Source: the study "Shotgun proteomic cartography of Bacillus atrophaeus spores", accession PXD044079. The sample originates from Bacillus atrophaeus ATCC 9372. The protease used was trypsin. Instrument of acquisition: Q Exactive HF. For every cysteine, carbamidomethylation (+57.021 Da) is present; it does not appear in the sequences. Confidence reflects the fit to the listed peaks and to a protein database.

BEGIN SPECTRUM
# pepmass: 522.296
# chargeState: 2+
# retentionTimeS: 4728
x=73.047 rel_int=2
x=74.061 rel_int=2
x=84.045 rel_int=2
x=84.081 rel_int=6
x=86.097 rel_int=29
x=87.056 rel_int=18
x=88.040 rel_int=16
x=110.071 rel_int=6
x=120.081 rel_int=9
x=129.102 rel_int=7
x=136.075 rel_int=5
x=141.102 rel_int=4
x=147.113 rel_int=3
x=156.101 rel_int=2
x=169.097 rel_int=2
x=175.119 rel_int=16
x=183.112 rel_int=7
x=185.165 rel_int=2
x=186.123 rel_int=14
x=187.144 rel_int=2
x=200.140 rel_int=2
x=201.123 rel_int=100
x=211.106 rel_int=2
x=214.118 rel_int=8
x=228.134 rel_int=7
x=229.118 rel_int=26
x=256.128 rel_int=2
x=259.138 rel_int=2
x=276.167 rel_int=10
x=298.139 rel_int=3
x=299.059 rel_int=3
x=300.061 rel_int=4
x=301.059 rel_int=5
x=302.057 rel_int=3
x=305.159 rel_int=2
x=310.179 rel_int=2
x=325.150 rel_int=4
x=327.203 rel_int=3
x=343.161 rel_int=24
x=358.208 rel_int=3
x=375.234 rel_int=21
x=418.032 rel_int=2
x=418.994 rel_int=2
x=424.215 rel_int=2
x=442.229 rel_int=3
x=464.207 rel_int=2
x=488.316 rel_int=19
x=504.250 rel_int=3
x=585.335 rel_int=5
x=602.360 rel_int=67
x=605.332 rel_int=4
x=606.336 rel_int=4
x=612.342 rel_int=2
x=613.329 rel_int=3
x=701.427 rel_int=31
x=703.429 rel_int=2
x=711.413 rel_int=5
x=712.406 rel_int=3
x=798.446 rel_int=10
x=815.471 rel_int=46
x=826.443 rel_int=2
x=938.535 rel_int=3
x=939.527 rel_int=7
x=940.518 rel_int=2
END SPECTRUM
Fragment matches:
175.12  y_1
276.17  y_2
375.23  y_3
488.32  y_4
602.36  y_5
701.43  y_6
815.47  y_7
229.12  b_2
343.16  b_3
442.23  b_4
259.14  y_2-17
358.21  y_3-17
585.34  y_5-17
798.45  y_7-17
211.11  b_2-18
325.15  b_3-18
424.22  b_4-18
88.04  a_1
201.12  a_2
186.12  internal-NV-28
200.14  internal-LN-28
214.12  internal-NV
228.13  internal-LN
327.20  internal-LNV
74.06  imm(T)
86.10  imm(L/I)
87.06  imm(N)
Best candidate: DLNVNIVTR (prob. 99%)
Modifications: none
Formula: C44H78N14O15
Theoretical neutral mass: 1042.5771 Da
Residues whose order the peaks leave open: D1-L2